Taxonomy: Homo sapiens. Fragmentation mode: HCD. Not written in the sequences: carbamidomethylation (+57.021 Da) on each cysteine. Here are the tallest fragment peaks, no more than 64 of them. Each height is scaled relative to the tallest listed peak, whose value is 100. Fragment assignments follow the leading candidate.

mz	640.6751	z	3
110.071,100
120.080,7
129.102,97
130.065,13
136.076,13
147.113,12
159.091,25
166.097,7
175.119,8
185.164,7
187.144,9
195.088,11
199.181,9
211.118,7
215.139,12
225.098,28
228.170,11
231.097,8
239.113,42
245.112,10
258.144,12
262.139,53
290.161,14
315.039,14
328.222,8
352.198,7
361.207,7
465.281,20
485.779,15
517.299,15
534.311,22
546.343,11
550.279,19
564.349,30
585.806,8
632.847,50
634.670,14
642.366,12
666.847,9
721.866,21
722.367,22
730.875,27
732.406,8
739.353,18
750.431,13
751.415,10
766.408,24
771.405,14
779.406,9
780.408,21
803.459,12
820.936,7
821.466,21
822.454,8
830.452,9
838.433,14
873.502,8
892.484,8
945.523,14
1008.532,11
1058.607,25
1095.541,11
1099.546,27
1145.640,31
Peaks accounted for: y2 +KD 262.139, y3 +V 361.207, y9 1099.546, y9²⁺ 550.279, b2 +HT 239.113, b3 +L 352.198, b4 +L 465.281, b5 +V 564.349, b6 +W 750.431, b7 +A 821.466, b11²⁺ 666.847, b12²⁺ +Q 730.875, b13²⁺ +V 780.408, y2-NH3 245.112, b5-H2O 546.343, b7-H2O 803.459, b12-H2O²⁺ 721.866, b12-NH3²⁺ 722.367, b13-H2O²⁺ 771.405, b14-H2O²⁺ 820.936, a2 211.118, precursor-H2O³⁺ 634.670, internal-TL-CO 187.144, internal-TL 215.139, internal-VK 228.170, internal-TLL 328.222, internal-PNHYQV 739.353, imm H 110.071, imm Y 136.076, imm W 159.091
Interpretation: HTLLVWAPNHYQVVKD (0.99)
Modified residues: none | Cleavages seen: 10 of 15 | Taxon: Homo sapiens